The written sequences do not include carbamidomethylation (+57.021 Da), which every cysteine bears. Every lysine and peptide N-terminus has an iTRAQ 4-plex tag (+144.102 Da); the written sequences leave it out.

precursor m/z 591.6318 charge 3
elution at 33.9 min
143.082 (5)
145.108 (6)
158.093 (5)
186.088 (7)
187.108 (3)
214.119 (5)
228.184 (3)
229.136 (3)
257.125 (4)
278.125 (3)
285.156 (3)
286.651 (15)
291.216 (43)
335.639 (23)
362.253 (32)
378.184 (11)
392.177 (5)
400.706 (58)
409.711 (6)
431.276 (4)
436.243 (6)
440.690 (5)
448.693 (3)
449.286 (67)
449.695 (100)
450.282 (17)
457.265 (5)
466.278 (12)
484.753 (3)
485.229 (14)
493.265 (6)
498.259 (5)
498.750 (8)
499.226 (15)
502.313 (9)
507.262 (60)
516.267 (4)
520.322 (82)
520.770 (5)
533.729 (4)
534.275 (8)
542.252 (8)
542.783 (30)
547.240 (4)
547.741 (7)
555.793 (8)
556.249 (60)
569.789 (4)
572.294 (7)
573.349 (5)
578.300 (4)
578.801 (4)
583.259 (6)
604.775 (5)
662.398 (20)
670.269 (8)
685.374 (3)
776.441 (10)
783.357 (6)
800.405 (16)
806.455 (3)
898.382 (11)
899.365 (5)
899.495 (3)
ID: S[+79.9663]RSDIDVNAAASAK (0.50) / SRS[+79.9663]DIDVNAAASAK (0.45)
The peaks do not settle the modification site.
Organism: Homo sapiens
Observed mass: 1771.874 Da
Fragment annotation (top candidate):
- int. AA, 143.082
- whole tag, 145.108
- int. NA-CO, 158.093
- int. NA, 186.088
- int. VN, 214.119
- b3-H3PO4++, 229.136
- int. NAA, 257.125
- b3++, 278.125
- int. VNA, 285.156
- b4-H3PO4++, 286.651
- y1, 291.216
- b4++, 335.639
- y2, 362.253
- b5++, 392.177
- b6-H3PO4++, 400.706
- y3-H2O, 431.276
- b6-H2O++, 440.690
- y3, 449.286
- b6++, 449.695
- y3 isotope, 450.282
- b3-H3PO4, 457.265
- b7++, 499.226
- y4-H2O, 502.313
- b8-H3PO4++, 507.262
- y4, 520.322
- b9-H3PO4++, 542.783
- b8-H2O++, 547.240
- b8-NH3++, 547.741
- b8++, 556.249
- b4-H3PO4, 572.294
- y5-H2O, 573.349
- b10-H3PO4++, 578.300
- b10-H3PO4++ isotope, 578.801
- b9-NH3++, 583.259
- y6, 662.398
- b4, 670.269
- b5-H3PO4, 685.374
- y7, 776.441
- b5, 783.357
- b6-H3PO4, 800.405
- b6, 898.382

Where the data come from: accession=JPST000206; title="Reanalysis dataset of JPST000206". Taxonomy: Homo sapiens. Sample details: strain: HCT116; material: cells; extract: IMAC phosphopeptide enrichment; itraq mix: metastatic clone (116, 117) and non-metastatic parent clone (114, 115). Protease: trypsin. Acquired on LTQ Orbitrap Velos.